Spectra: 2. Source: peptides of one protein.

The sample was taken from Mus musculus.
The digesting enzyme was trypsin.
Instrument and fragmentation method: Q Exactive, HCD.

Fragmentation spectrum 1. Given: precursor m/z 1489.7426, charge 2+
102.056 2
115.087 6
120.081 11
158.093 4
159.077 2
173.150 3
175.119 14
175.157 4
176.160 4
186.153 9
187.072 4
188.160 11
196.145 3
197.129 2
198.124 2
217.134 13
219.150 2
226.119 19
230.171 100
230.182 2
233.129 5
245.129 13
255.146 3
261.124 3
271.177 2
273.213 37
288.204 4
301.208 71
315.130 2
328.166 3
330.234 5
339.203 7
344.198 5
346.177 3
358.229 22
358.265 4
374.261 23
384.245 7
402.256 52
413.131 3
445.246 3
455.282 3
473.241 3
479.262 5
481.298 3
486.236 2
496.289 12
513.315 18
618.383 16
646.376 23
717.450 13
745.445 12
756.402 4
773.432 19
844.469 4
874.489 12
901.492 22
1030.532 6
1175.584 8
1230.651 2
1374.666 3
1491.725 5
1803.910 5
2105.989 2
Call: [+229.1629]-ATPFVEGEDAQITC[+57.0215]TVEGAPYPQIR (confidence 0.99)
Assignments: 102.056 Imm-E, 120.081 Imm-F, 158.093 y(1)-NH3, 159.077 internal EG-CO, 175.119 y(1), 187.072 internal EG, 198.124 internal PQ-CO, 217.134 internal PF-CO, 226.119 internal PQ, 230.171 whole tag, 233.129 internal PY-CO, 245.129 internal PF, 261.124 internal PY, 271.177 y(2)-NH3, 273.213 a(1), 288.204 y(2), 301.208 b(1), 315.130 internal DAQ, 328.166 internal TPF-H2O, 339.203 internal PQI, 344.198 internal PFV, 346.177 internal TPF, 374.261 a(2), 384.245 b(2)-H2O, 402.256 b(2), 445.246 internal TPFV, 473.241 internal PFVE, 481.298 b(3)-H2O, 486.236 internal PYPQ, 496.289 y(4)-NH3, 513.315 y(4), 618.383 a(4), 646.376 b(4), 717.450 a(5), 745.445 b(5), 756.402 y(6)-NH3, 773.432 y(6), 844.469 y(7), 874.489 b(6), 901.492 y(8), 1030.532 y(9), 1175.584 b(9), 1230.651 y(11), 1374.666 b(11), 1491.725 y(13), 1803.910 y(16)

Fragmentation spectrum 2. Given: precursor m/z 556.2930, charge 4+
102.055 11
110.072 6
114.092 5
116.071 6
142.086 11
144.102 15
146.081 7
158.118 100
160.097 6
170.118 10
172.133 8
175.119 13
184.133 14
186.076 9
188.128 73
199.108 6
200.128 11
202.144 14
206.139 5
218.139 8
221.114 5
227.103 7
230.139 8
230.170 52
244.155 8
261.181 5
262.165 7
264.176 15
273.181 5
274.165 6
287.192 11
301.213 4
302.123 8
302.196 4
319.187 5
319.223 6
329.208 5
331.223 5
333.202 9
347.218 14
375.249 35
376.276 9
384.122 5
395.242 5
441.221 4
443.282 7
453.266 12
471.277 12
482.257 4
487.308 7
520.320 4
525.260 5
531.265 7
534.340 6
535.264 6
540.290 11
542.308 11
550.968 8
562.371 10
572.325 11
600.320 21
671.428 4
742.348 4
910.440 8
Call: [+229.1629]-GPSEPEEK[+229.1629]PASDVHER (confidence 0.99)
Assignments: 102.055 Imm-E, 110.072 Imm-H, 175.119 y(1), 221.114 y(3) 2+, 230.170 whole tag, 287.192 b(1), 441.221 y(3), 443.282 a(3), 453.266 b(3)-H2O, 471.277 b(3), 540.290 y(4), 572.325 a(4), 600.320 b(4), 742.348 y(6), 910.440 y(8)

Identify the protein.
Obscurin (Obscn, A2AAJ9).